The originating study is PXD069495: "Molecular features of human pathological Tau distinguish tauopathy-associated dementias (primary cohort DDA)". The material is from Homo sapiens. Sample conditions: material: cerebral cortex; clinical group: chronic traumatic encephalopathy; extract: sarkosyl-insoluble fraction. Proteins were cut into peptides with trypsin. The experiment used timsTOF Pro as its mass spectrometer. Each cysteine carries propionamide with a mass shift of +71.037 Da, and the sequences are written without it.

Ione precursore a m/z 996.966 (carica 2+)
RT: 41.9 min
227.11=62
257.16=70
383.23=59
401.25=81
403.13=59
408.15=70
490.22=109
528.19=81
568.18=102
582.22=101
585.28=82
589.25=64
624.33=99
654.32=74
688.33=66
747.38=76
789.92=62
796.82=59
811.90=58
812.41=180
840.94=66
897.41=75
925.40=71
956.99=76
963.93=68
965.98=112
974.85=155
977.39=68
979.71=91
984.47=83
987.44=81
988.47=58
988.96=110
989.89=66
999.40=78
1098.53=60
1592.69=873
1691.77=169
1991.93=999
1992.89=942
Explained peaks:
654.32  y6
1098.53  y10
1592.69  y14
1691.77  y15
401.25  b4
383.23  b4-H2O
988.47  prec-NH3^2
582.22  PM(ox)YSS internal
Top hit: TVTVPM(ox)YSSQTQTYGASR 60%
Precursor neutral mass: 1991.917 Da